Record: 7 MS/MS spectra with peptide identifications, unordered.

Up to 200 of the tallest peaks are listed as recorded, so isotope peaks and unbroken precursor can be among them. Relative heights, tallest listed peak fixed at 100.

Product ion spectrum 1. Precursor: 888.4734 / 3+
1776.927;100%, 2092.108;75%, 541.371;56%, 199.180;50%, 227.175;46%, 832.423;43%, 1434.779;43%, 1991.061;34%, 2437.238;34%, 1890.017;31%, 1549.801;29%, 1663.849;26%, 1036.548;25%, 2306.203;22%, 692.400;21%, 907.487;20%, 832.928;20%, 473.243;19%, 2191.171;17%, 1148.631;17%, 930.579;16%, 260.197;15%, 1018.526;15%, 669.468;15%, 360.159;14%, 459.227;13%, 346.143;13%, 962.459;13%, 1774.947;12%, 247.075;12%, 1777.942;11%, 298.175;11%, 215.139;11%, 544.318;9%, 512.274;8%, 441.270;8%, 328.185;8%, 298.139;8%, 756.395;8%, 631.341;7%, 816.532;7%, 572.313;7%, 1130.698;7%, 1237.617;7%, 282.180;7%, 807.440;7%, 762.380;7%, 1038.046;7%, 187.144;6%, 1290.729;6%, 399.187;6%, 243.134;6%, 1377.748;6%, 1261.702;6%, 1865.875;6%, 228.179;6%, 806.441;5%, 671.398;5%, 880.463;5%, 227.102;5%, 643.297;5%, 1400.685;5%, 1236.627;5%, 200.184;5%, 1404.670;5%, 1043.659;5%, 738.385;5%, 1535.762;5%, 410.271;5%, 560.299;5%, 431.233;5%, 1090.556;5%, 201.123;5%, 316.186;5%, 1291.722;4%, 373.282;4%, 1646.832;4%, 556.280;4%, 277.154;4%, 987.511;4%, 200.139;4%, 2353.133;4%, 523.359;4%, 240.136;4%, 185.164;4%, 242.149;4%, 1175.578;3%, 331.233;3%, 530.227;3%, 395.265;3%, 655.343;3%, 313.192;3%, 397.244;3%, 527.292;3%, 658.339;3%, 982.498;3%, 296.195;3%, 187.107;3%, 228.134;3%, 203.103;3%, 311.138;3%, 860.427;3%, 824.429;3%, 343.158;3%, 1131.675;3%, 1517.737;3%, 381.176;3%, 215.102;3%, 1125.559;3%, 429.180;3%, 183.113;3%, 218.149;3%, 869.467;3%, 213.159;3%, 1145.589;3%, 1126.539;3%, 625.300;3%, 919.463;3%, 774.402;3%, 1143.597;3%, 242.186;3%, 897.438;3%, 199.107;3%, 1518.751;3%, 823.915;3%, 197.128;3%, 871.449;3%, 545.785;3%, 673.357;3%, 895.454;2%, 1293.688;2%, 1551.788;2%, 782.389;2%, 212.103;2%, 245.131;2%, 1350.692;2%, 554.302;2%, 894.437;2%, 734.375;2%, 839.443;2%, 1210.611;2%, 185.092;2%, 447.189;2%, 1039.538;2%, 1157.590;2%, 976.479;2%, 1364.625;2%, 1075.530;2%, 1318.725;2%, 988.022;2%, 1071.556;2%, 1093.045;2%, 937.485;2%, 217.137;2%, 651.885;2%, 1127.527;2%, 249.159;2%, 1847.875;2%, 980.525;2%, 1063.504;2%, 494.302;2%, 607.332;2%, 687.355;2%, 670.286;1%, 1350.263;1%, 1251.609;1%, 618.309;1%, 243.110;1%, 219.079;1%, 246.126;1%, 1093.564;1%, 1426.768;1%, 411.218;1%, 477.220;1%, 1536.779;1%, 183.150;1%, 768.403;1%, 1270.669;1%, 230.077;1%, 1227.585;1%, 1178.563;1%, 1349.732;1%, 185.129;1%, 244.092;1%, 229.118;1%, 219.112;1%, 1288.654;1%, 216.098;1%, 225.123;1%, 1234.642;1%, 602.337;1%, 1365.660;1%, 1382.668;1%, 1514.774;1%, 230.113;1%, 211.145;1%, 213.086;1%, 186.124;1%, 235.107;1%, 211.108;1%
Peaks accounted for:
- 260.197: y2 +IK
- 373.282: y3 +I
- 187.144: y3²⁺
- 541.371: y5 +PA
- 669.468: y6 +K
- 816.532: y7 +F
- 930.579: y8 +N
- 1043.659: y9 +L
- 1130.698: y10 +S
- 1290.729: y11 +C[+57.0215]
- 1377.748: y12 +S
- 1434.779: y13 +G
- 1549.801: y14 +D
- 1663.849: y15 +N
- 832.423: y15²⁺
- 1776.927: y16 +L
- 1890.017: y17 +I
- 1991.061: y18 +T
- 2092.108: y19 +T
- 2191.171: y20 +V
- 2306.203: y21 +D
- 2437.238: y22 +M
- 227.175: b2 +LL
- 473.243: b4 +MD
- 572.313: b5 +V
- 673.357: b6 +T
- 774.402: b7 +T
- 1847.875: b17
- 242.186: y2-H2O
- 1646.832: y15-NH3
- 823.915: y15-NH3²⁺
- 880.463: y16-NH3²⁺
- 987.511: y18-NH3²⁺
- 1038.046: y19-NH3²⁺
- 1210.611: y22-NH3²⁺
- 554.302: b5-H2O
- 655.343: b6-H2O
- 756.395: b7-H2O
- 199.180: a2
- 544.318: a5
- 183.113: int VT-H2O
- 185.092: int TT-H2O
- 185.129: int AI
- 187.107: int DV-CO
- 197.128: int TI-H2O
- 200.139: int LN-CO
- 201.123: int VT
- 203.103: int TT
- 215.102: int DV
- 215.139: int TI
- 217.137: int LM-CO
- 219.079: int MD-CO
- 228.134: int LN
- 230.077: int ND
- 245.131: int LM
- 247.075: int MD
- 282.180: int PAI
- 298.175: int TTI-H2O
- 316.186: int TTI
- 343.158: int LND
- 346.143: int MDV
- 360.159: int LMD
- 395.265: int PAII
- 447.189: int MDVT
- 459.227: int LMDV
- 200.184: a2 13C
- 228.179: b2 13C
- 832.928: y15²⁺ 13C
- 1291.722: y11 13C
- 1777.942: y16 13C
First choice: LLMDVTTILNDGSC[+57.0215]SLNFKPAIIK
Confidence: very strong
Mods: carbamidomethylation on C14
Elemental formula: C118H199N29O36S2
Calculated monoisotopic mass: 2662.4074 Da
Matched intensity: 66%
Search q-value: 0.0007

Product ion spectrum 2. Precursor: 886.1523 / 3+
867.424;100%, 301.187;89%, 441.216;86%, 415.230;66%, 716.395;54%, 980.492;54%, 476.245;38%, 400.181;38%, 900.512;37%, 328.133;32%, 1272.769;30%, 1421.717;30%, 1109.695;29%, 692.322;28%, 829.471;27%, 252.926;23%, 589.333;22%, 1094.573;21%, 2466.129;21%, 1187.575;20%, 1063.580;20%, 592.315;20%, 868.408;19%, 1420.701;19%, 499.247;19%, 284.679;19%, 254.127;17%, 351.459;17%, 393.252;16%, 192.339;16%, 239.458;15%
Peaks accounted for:
- 301.187: y3 +PGK
- 415.230: y4 +N
- 716.395: y7 +SLT
- 829.471: y8 +L
- 900.512: y9 +A
- 1063.580: y10 +Y
- 499.247: y5-NH3
First choice: LLNEELVLLGAEEGLYALSLTNPGK
Confidence: strong
Mods: none
Elemental formula: C120H198N28O39
Calculated monoisotopic mass: 2655.4371 Da
Matched intensity: 30%
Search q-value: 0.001

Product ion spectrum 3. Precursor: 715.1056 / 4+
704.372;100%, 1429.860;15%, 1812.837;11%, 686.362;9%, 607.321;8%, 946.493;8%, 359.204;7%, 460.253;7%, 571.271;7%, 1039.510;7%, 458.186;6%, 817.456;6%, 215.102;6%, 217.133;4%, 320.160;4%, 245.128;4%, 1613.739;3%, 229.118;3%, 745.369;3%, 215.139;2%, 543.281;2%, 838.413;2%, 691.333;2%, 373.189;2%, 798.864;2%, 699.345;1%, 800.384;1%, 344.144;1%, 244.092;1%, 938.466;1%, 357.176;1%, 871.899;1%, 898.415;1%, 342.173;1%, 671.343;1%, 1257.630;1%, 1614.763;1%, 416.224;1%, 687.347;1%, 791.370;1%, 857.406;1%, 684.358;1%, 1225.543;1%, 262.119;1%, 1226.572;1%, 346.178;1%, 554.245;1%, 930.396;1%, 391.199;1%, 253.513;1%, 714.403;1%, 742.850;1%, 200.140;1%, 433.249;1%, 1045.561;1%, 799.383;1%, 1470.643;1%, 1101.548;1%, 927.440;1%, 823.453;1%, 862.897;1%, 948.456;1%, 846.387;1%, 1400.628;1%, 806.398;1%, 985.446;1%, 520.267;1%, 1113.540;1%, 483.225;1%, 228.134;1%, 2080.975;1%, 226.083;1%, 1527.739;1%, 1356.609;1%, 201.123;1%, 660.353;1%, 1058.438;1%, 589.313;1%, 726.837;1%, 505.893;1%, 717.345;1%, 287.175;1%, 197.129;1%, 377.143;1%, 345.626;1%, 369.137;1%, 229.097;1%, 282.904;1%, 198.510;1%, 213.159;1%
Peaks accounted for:
- 359.204: y3 +PSR
- 460.253: y4 +T
- 607.321: y5 +F
- 704.372: y6 +P
- 817.456: y7 +I
- 946.493: y8 +E
- 1045.561: y9 +V
- 687.347: y12²⁺ +EQA
- 1257.630: y21²⁺
- 215.102: b2 +DV
- 344.144: b3 +E
- 458.186: b4 +N
- 571.271: b5 +I
- 684.358: b6 +L
- 799.383: b7 +D
- 985.446: b8 +W
- 742.850: b12²⁺
- 1613.739: b13 +E
- 1812.837: b15 +QA
- 245.128: y2-NH3
- 342.173: y3-NH3
- 589.313: y5-H2O
- 686.362: y6-H2O
- 554.245: b5-NH3
- 798.864: b13-NH3²⁺
- 862.897: b14-NH3²⁺
- 898.415: b15-NH3²⁺
- 200.140: int NI-CO
- 201.123: int VE-CO
- 226.083: int EN-H2O
- 228.134: int NI
- 229.118: int VE
- 244.092: int EN
- 346.178: int PFT
- 357.176: int ENI
First choice: DVENILDWEKNQEQAVEIPFTPSR
Confidence: very strong
Mods: none
Elemental formula: C126H193N33O43
Calculated monoisotopic mass: 2856.3930 Da
Matched intensity: 72%
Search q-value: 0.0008

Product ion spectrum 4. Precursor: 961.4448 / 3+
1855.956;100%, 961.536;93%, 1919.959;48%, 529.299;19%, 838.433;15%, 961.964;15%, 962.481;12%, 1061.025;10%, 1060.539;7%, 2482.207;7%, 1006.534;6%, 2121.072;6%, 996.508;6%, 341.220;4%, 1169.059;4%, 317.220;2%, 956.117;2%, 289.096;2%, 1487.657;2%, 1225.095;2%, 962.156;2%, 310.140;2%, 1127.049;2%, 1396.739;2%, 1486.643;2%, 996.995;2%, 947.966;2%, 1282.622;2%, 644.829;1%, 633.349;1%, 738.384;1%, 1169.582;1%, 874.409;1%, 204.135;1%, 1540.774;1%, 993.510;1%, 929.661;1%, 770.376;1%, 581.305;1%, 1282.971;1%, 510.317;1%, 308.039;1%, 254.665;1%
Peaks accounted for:
- 204.135: y2 +GK
- 317.220: y3 +L
- 529.299: y5 +PD
- 838.433: y8 +PPD
- 1006.534: y10 +PA
- 770.376: y15²⁺
- 1060.539: y20²⁺
- 1169.059: y22²⁺ +GC[+57.0215]
- 310.140: int PPD
- 581.305: int PNQQI
First choice: VSAC[+57.0215]QGC[+57.0215]PNQQIC[+57.0215]ASSKPAPPDPDLGK
Confidence: strong
Mods: carbamidomethylation on C4, carbamidomethylation on C7 and carbamidomethylation on C13
Elemental formula: C118H192N36O42S3
Calculated monoisotopic mass: 2881.3157 Da
Matched intensity: 15%
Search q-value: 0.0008

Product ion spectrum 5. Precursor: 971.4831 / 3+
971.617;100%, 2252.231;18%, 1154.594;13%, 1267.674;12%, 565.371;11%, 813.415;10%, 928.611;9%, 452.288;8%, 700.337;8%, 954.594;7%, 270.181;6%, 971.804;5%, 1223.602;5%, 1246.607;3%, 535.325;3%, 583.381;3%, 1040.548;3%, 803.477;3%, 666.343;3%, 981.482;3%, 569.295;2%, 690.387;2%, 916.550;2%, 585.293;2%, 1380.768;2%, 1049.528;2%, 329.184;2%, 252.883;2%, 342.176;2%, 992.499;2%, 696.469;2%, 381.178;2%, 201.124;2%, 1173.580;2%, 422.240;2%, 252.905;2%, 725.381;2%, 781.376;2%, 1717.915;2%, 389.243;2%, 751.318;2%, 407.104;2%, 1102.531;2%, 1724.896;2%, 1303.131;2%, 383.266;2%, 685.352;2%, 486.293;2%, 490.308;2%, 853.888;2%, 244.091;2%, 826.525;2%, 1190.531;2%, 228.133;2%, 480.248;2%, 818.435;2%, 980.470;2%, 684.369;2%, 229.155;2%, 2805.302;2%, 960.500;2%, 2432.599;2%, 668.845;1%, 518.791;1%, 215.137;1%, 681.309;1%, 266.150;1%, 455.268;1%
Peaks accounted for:
- 569.295: y5
- 700.337: y6 +M
- 813.415: y7 +I
- 1040.548: y9 +NL
- 1154.594: y10 +N
- 1267.674: y11 +I
- 1380.768: y12 +L
- 1049.528: y18²⁺
- 585.293: b6
- 684.369: b7 +V
- 960.500: y17-H2O²⁺
- 381.178: b4-H2O
- 480.248: b5-H2O
- 666.343: b7-H2O
- 329.184: int NTL
First choice: VDPSVSVMC[+57.0215]DVQNTLINNLIMTYGTK
Confidence: strong
Mods: carbamidomethylation on C9
Elemental formula: C124H206N32O42S3
Calculated monoisotopic mass: 2911.4130 Da
Matched intensity: 20%
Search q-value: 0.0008

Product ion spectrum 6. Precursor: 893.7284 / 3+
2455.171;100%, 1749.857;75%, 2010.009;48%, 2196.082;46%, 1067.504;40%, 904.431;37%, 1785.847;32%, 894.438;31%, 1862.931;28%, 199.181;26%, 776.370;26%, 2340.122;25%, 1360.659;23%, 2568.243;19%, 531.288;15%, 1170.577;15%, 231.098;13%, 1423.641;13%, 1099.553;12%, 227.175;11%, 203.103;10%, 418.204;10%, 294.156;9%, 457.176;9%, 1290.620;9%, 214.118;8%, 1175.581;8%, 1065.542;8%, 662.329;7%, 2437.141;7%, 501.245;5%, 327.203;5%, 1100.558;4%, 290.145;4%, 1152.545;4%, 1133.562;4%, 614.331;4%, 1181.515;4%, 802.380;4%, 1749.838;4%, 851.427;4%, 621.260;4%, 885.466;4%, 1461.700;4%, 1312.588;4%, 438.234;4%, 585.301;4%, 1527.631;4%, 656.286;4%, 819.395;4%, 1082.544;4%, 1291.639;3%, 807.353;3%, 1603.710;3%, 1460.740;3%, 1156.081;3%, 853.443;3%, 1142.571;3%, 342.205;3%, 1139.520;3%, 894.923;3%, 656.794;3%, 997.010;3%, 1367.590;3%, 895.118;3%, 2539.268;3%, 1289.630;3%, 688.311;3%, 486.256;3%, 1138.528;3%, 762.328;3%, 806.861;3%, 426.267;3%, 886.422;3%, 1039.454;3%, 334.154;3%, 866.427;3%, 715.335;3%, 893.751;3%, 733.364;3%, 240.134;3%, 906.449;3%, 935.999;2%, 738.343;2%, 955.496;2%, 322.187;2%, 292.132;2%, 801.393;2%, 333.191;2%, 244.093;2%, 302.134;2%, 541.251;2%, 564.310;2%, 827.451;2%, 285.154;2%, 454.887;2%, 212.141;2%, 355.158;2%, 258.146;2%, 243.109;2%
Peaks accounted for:
- 290.145: y2 +DR
- 418.204: y3 +Q
- 531.288: y4 +L
- 662.329: y5 +M
- 776.370: y6 +N
- 904.431: y7 +Q
- 1067.504: y8 +Y
- 1138.528: y9 +A
- 1367.590: y11 +DN
- 1527.631: y12 +C[+57.0215]
- 231.098: b2 +TE
- 302.134: b3 +A
- 1039.454: b9
- 1152.545: b10 +I
- 1312.588: b11 +C[+57.0215]
- 886.422: y7-H2O
- 762.328: b13-H2O²⁺
- 203.103: a2
- 738.343: int PPHVFC[+57.0215]
First choice: TEAPPHVFC[+57.0215]IC[+57.0215]DNAYQNMLQDR
Confidence: very strong
Mods: carbamidomethylation on C9 and carbamidomethylation on C11
Elemental formula: C113H171N33O37S3
Calculated monoisotopic mass: 2678.1676 Da
Matched intensity: 21%
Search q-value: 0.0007

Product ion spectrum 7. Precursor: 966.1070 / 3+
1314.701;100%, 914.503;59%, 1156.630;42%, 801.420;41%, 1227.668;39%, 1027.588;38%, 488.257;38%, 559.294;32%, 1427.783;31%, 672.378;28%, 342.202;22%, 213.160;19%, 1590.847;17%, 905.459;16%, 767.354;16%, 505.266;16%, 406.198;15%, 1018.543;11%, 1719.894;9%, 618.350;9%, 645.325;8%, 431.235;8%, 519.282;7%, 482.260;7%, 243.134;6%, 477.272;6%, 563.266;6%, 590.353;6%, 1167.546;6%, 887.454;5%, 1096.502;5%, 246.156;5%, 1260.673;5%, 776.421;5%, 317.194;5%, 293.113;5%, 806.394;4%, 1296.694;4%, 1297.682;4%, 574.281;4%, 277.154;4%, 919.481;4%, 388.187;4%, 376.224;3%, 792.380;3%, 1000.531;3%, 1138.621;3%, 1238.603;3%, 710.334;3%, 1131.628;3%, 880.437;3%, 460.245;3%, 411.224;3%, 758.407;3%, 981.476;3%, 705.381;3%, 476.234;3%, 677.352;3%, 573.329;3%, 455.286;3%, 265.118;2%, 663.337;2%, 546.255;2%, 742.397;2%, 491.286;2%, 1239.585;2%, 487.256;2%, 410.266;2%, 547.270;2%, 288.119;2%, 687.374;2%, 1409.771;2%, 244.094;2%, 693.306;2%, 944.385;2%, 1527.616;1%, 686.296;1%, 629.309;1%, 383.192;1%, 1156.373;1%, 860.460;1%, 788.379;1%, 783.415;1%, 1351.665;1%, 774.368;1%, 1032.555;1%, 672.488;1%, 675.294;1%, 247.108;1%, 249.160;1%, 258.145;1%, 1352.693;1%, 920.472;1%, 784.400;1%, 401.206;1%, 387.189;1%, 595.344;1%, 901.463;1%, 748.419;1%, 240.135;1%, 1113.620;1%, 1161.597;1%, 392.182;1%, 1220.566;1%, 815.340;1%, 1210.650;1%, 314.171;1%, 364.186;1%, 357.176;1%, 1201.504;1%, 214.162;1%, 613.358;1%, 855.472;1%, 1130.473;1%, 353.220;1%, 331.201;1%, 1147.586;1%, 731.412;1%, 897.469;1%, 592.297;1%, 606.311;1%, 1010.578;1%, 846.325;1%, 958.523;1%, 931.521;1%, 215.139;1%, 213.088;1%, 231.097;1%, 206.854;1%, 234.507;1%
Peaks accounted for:
- 476.234: y4
- 563.266: y5 +S
- 710.334: y6 +F
- 767.354: y7 +G
- 880.437: y8 +L
- 981.476: y9 +T
- 1096.502: y10 +D
- 1167.546: y11 +A
- 1351.665: y13 +LA
- 244.094: b3 +ADG
- 357.176: b4 +I
- 686.296: b7 +DDV
- 815.340: b8 +E
- 944.385: b9 +E
- 1130.473: b10 +W
- 1201.504: b11 +A
- 258.145: y2-H2O
- 387.189: y3-H2O
- 693.306: y6-NH3
- 1220.566: y12-H2O
- 1527.616: b14-H2O
First choice: ADGIDDVEEWANTELAADTLGFSAEEK
Confidence: strong
Mods: none
Elemental formula: C124H186N30O50
Calculated monoisotopic mass: 2895.2934 Da
Matched intensity: 7%
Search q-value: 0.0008

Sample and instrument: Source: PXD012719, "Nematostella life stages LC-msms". The material is from Nematostella vectensis. Enzyme used for proteolysis: trypsin. Spectra were acquired on Q Exactive. Peaks come from MaxQuant's processed lists, in which most multiply charged fragments are given as 1+.